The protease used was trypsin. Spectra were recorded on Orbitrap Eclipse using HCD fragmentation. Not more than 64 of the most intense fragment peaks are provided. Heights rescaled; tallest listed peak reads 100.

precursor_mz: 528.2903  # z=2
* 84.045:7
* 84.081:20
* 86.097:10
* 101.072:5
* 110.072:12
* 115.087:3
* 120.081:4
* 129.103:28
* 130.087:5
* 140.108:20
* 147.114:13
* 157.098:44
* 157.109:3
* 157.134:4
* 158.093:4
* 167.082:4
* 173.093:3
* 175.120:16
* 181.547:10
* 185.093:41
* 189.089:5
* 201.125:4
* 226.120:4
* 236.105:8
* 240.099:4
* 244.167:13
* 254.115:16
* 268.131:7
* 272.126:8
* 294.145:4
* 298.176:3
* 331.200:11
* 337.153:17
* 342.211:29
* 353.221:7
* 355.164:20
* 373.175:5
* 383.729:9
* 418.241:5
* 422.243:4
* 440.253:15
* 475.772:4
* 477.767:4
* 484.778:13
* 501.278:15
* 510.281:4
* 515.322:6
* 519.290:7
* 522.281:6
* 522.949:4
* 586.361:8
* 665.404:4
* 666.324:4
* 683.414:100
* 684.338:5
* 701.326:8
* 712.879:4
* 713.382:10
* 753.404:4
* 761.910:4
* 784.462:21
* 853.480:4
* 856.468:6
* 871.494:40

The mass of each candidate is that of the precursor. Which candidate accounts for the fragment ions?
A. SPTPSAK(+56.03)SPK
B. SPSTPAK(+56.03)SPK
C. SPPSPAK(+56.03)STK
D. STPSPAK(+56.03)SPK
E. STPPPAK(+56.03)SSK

B
The matched b and y ions number 8 for A, 13 for B, 4 for C, 10 for D and 3 for E.

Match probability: 90%
Annotated peaks:
  683.414 y6+
  157.098 a2+
  185.093 b2+
  871.494 y8+
  342.211 y6++
  129.103 y1-H2O+
  784.462 y7+
  84.081 immonium K-NH3
  355.164 b4-H2O+
  254.115 b3-H2O+
  440.253 internal PAK(+56.03)S
  147.114 y1+
  484.778 y9++
  244.167 y2+
  331.200 y3+
  383.729 y7-H2O++
  586.361 y5+
  272.126 b3+
  353.221 internal PAK(+56.03)
  519.290 parent-H2O++
  515.322 y4+
  189.089 internal ST
  130.087 y1-NH3+
  373.175 b4+
  167.082 b2-H2O+
  853.480 y8-H2O+
  475.772 y9-H2O++
  665.404 y6-H2O+